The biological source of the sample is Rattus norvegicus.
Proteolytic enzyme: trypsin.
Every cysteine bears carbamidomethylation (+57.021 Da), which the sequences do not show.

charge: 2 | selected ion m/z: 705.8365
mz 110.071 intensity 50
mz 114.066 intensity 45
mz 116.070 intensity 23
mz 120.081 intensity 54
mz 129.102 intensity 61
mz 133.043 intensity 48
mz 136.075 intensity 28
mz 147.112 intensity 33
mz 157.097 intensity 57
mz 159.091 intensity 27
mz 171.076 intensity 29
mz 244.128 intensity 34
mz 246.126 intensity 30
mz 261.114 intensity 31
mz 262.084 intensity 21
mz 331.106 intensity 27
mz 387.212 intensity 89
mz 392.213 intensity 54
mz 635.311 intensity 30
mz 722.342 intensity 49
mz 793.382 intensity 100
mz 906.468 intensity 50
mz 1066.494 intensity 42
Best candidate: VGSTCLASGWGSTK
Estimated probability: 0.99
Modifications: only the fixed ones
Elemental formula: C59H95N17O21S
Error: -1.7 ppm
Share of listed intensity explained: 60%
Peaks accounted for: a2 at 129.102, imm. C(cam) at 133.043, y1 at 147.112, b2 at 157.097, imm. W at 159.091, b3 at 244.128, int. TC at 262.084, y4 at 392.213, y6 at 635.311, y7 at 722.342, y8 at 793.382, y9 at 906.468, y10 at 1066.494